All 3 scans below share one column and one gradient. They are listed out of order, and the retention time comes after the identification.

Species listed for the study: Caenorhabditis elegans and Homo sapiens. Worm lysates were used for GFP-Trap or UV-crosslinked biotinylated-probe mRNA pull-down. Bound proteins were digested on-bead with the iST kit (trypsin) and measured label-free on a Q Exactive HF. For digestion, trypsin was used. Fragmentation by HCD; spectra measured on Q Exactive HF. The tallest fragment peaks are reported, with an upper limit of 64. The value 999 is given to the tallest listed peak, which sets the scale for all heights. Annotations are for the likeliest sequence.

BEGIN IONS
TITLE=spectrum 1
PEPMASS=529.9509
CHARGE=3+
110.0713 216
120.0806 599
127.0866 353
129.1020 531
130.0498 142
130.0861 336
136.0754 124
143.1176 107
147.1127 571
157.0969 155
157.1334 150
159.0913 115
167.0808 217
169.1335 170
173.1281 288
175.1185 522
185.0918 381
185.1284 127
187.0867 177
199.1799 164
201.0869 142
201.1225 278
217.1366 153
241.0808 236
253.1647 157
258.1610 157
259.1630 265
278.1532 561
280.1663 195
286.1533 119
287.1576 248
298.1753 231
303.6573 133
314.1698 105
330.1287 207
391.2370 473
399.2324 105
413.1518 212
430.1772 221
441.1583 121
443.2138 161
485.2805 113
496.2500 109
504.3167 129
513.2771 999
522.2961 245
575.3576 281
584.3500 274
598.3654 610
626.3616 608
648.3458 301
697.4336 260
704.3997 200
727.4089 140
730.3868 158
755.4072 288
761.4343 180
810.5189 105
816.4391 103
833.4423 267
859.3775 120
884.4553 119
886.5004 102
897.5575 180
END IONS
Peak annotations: {"127.0866": "b2-NH3++", "129.1020": "y1-H2O+", "130.0861": "y1-NH3+", "147.1127": "y1+", "253.1647": "b2-NH3+", "278.1532": "y2+", "314.1698": "int(EAI)", "330.1287": "int(EEA)", "391.2370": "y3+", "399.2324": "b3+", "443.2138": "int(EEAI)", "485.2805": "a4+", "496.2500": "b4-NH3+", "504.3167": "y4+", "513.2771": "b4+", "575.3576": "y5+", "598.3654": "a5+", "626.3616": "b5+", "704.3997": "y6+", "727.4089": "a6+", "755.4072": "b6+", "833.4423": "y7+"}
Rank 1: LRENLEEEAIIMK (confident, 99%)
RT (min): 61.5

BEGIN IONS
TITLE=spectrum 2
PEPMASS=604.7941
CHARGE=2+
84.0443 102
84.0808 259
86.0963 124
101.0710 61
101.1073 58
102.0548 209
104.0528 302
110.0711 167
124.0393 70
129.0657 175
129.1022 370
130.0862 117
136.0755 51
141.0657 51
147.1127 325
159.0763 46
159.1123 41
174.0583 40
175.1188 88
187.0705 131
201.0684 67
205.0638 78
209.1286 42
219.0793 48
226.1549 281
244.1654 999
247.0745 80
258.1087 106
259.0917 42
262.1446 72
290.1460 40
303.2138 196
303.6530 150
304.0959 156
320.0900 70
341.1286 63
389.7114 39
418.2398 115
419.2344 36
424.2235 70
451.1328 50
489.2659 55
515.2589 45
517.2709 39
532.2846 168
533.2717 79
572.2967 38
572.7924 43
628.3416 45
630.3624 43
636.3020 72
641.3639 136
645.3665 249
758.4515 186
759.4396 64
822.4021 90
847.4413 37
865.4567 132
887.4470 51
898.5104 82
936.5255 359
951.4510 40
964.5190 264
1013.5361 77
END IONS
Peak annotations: {"84.0808": "K-NH3 immonium", "86.0963": "L/I immonium", "101.1073": "K immonium", "104.0528": "M immonium", "129.1022": "y1-H2O+", "130.0862": "y1-NH3+", "147.1127": "y1+", "219.0793": "a2+", "247.0745": "b2+", "303.2138": "y2+", "304.0959": "b3+", "320.0900": "int(N[+0.9840]GM[+15.9949])", "418.2398": "y3+", "451.1328": "b4+", "515.2589": "y4-NH3+", "532.2846": "y4+", "572.7924": "precursor-CH4SO++", "628.3416": "y5-NH3+", "645.3665": "y5+", "758.4515": "y6+", "898.5104": "y8-CH4SO+", "1013.5361": "y9-CH4SO+"}
Rank 1: MN[+0.9840]GM[+15.9949]LLNDRK (probable, 85%); M[+15.9949]N[+0.9840]GMLLNDRK (unlikely, 5%)
The site of the modification is ambiguous.
RT (min): 27.0

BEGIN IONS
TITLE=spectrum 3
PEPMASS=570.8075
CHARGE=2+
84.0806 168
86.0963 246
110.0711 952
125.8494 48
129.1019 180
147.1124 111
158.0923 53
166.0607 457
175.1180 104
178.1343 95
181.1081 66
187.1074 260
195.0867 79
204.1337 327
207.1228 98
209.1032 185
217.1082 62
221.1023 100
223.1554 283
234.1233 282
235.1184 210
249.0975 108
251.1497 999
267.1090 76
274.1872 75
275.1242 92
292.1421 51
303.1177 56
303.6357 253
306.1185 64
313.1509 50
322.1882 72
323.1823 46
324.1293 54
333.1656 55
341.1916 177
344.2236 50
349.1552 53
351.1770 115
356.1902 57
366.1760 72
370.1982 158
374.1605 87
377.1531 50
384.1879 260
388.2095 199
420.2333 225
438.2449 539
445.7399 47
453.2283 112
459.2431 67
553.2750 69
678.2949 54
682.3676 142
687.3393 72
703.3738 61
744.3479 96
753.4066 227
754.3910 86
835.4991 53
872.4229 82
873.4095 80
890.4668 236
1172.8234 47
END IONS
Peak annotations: {"84.0806": "K-NH3 immonium", "86.0963": "L/I immonium", "110.0711": "H immonium", "129.1019": "y1-H2O+", "147.1124": "y1+", "181.1081": "int(HA-CO)", "187.1074": "y2-NH3+", "195.0867": "int(HG)", "204.1337": "y2+", "207.1228": "int(PH-CO)", "209.1032": "int(HA)", "223.1554": "a2+", "235.1184": "int(PH)", "251.1497": "b2+", "275.1242": "int(HH)", "292.1421": "int(PHG)", "322.1882": "int(HAL)", "323.1823": "y3-H2O+", "341.1916": "y3+", "370.1982": "b3-H2O+", "388.2095": "b3+", "420.2333": "y4-H2O+", "438.2449": "y4+", "445.7399": "y8++", "453.2283": "int(HALM)", "459.2431": "b4+", "682.3676": "y6+", "703.3738": "b6+", "753.4066": "y7+", "890.4668": "y8+"}
Rank 1: LHHALMPHGK (confident, 99%)
RT (min): 12.7